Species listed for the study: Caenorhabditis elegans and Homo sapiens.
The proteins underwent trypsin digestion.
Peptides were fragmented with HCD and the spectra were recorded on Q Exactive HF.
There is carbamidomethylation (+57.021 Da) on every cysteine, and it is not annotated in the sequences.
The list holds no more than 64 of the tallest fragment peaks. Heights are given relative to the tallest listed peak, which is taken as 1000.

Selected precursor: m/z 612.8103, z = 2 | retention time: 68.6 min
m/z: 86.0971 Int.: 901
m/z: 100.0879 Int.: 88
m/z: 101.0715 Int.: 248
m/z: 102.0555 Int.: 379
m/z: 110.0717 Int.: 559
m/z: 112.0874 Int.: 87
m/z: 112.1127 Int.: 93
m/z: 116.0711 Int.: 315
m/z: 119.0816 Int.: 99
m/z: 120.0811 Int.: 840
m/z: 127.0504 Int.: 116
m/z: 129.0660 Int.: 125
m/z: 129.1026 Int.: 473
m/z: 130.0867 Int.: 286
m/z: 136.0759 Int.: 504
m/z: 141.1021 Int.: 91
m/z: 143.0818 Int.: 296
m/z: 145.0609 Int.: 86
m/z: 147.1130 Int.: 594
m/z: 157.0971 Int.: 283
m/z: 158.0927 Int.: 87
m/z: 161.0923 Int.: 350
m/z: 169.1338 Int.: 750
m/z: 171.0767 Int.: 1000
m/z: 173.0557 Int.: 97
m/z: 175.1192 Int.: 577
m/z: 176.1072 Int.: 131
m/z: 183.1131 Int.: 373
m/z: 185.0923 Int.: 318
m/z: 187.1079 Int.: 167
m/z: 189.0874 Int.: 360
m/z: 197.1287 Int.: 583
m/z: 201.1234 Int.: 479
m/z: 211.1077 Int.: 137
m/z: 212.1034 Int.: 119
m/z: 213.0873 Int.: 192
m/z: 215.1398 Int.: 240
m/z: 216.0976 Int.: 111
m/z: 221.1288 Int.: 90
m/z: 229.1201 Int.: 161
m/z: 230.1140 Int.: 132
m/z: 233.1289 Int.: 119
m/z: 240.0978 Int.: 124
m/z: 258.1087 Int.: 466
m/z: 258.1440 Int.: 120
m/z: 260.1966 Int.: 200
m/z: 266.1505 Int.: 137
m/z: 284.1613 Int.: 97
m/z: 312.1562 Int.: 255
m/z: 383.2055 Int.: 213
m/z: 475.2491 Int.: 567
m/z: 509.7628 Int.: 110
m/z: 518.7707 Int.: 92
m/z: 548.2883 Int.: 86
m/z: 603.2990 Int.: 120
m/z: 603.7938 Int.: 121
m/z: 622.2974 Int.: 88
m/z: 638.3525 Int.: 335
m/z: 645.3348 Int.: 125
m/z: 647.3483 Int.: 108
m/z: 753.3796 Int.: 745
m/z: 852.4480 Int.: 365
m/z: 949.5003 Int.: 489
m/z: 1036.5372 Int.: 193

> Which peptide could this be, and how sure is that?
STSPVDYSQLK
Match probability: 0.99
Alternatives: none found

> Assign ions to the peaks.
b2-H2O at 171.0767, imm. L/I at 86.0971, internal PV-CO at 169.1338, y6 at 753.3796, y1 at 147.1130, internal PV at 197.1287, y8^2 at 475.2491, imm. Y at 136.0759, y8 at 949.5003, y1-H2O at 129.1026, b3-H2O at 258.1087, y7 at 852.4480, b2 at 189.0874, a2 at 161.0923, y5 at 638.3525, internal SP at 185.0923, y1-NH3 at 130.0867, internal SP-CO at 157.0971, internal PVD at 312.1562, imm. Q at 101.0715, y2 at 260.1966, y9 at 1036.5372, internal SPV-H2O at 266.1505, internal SQ at 216.0976, y9-H2O^2 at 509.7628, internal SPV at 284.1613, y9^2 at 518.7707

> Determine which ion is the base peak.
m/z 171.0767, ion b2-H2O, the first 2 residues (ST), charge 1+ after loss of water.